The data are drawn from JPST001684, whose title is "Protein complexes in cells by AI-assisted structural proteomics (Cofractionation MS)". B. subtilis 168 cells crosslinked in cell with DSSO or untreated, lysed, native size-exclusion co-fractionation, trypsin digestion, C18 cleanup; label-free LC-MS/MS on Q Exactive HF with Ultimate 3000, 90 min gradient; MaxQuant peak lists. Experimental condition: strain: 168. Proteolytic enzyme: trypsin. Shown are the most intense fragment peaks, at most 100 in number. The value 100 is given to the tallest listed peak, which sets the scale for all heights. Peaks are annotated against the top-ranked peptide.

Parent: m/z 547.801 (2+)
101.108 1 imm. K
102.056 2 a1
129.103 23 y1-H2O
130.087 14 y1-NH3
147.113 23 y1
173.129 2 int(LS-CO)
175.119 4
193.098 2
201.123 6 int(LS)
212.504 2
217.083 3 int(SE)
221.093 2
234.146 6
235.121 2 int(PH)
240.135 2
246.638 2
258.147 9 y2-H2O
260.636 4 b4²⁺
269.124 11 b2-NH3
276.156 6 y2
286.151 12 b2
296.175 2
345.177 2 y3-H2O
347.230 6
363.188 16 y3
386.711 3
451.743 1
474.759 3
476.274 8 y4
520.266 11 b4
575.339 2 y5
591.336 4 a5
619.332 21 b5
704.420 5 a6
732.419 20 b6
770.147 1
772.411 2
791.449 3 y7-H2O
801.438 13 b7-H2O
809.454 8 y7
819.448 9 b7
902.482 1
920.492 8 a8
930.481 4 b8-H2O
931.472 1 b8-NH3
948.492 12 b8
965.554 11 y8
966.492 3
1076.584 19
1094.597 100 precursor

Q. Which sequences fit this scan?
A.
1. ERPHVLSEK [near certain]

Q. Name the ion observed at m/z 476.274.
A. The signal at m/z 476.274 is annotated y4: the last 4 residues (LSEK), charge 1+.

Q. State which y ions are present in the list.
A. y1, y2, y3, y4, y5, y7 and y8.

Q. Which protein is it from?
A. Oligopeptidase PepF (pepF, O31605), residues 213 to 221.